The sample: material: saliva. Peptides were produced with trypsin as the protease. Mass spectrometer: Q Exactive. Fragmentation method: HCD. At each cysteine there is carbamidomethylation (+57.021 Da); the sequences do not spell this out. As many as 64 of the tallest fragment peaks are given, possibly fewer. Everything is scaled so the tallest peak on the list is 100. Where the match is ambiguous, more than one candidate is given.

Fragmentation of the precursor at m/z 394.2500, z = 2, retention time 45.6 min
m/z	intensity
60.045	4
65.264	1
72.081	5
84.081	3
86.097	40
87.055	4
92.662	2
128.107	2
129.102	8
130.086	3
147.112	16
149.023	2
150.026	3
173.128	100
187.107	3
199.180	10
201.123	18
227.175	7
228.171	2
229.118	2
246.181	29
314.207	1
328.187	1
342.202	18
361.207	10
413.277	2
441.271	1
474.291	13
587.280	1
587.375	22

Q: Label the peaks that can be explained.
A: y1+ 147.112; y2+ 246.181; y3+ 361.207; y4+ 474.291; y5+ 587.375; b2+ 201.123; b3+ 314.207; y1-H2O+ 129.102; y1-NH3+ 130.086; y2-H2O+ 228.171; a1+ 60.045; a2+ 173.128; internal LI-CO 199.180; internal LI 227.175; internal LD 229.118; internal LDV 328.187; internal ILD 342.202; internal ILDV 441.271; imm V 72.081; imm K-NH3 84.081; imm L/I 86.097

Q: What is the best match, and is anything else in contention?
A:
1. SLILDVK | 0.85
2. SILLDVK | 0.15
Leucine and isoleucine cannot be told apart here.

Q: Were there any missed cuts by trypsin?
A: None.

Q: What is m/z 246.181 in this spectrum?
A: The peak at m/z 246.181 is assigned to y2+, which represents the last 2 residues (VK), charge 1+.

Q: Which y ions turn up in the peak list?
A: y1, y2, y3, y4 and y5.